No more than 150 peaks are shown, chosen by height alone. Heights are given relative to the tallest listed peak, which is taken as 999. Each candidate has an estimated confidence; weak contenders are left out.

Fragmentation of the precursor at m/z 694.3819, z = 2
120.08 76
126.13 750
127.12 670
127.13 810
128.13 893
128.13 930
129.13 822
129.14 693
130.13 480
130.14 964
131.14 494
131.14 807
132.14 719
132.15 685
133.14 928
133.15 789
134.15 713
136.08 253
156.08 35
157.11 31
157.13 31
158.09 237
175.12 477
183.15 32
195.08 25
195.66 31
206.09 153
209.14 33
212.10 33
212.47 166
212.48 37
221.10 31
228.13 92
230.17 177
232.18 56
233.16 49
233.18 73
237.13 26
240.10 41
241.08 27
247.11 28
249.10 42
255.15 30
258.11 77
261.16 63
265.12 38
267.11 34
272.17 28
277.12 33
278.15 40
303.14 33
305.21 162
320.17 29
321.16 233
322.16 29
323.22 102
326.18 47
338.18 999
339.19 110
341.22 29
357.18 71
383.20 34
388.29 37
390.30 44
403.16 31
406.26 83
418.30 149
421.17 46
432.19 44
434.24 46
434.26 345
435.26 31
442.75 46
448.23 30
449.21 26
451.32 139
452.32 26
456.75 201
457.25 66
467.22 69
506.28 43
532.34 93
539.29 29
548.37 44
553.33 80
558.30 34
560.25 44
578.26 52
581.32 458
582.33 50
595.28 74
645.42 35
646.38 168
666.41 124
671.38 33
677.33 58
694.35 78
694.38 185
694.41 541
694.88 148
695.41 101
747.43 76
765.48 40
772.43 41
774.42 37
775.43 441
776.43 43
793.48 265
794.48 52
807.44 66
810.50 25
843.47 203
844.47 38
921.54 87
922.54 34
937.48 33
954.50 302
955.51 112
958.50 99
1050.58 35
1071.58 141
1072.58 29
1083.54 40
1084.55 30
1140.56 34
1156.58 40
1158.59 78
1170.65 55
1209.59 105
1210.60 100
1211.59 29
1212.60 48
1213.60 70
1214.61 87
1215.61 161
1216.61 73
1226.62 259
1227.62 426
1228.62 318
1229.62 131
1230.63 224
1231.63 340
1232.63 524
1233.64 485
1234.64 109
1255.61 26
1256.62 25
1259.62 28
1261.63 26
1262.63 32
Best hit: [+304.2071]-EFIVQEYR
ID confidence: almost certain, 99%
Runners-up: none close
Mass error: +1.8 ppm; Protein: Melanoma-associated antigen E1 (Magee1, A1A5P9); Location: 495-502; Measured neutral mass: 1386.749 Da
Interpreted peaks:
338.18	y2
130.14	reporter ion
128.13	reporter ion
133.14	reporter ion
128.13	reporter ion
129.13	reporter ion
127.13	reporter ion
131.14	reporter ion
133.15	reporter ion
126.13	reporter ion
132.14	reporter ion
134.15	reporter ion
129.14	reporter ion
132.15	reporter ion
127.12	reporter ion
131.14	reporter ion
130.13	reporter ion
175.12	y1
581.32	b2
434.26	b1
954.50	y7
793.48	b4
136.08	imm(Y)
158.09	y1-NH3
321.16	y2-NH3
694.38	parent^2+
305.21	intact tag
694.88	parent^2+ 13C
666.41	a3
955.51	y7 13C
339.19	y2 13C
921.54	b5
406.26	a1
553.33	a2
120.08	imm(F)
595.28	y4
357.18	internal VQE
467.22	y3
807.44	y6
677.33	y5-NH3
578.26	y4-NH3
794.48	b4 13C
582.33	b2 13C
421.17	internal QEY
765.48	a4
1050.58	b6
922.54	b5 13C
937.48	y7-NH3
157.11	y1-H2O
403.16	internal QEY-H2O
435.26	b1 13C
322.16	y2-NH3 13C
320.17	y2-H2O
341.22	internal IVQ
449.21	y3-H2O

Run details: Organism of origin: Rattus norvegicus. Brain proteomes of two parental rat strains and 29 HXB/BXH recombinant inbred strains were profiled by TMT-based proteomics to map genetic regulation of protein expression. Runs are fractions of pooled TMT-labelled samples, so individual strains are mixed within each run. Sample conditions: material: whole brain. Protease used: trypsin. The instrument in this experiment was Orbitrap Fusion; ions were fragmented by HCD.